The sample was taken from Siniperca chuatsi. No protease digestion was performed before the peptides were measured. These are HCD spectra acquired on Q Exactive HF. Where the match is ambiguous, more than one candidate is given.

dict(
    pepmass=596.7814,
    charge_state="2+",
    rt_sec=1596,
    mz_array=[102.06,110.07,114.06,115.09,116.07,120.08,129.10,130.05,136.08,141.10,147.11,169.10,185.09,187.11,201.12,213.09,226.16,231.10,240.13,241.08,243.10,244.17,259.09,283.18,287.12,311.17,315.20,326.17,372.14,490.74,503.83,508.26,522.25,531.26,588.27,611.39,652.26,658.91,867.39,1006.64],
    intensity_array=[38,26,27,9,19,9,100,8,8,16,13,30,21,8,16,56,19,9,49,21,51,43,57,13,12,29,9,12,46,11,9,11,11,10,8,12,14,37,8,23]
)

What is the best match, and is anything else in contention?
PDLSKHNNHM
Posterior probability: 99%

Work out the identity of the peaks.
213.09 [b2], 110.07 [immonium H], 185.09 [a2], 652.26 [y5], 326.17 [b3], 287.12 [y2], 522.25 [b9^2+], 490.74 [y8^2+], 867.39 [y7], 588.27 [p-NH3^2+]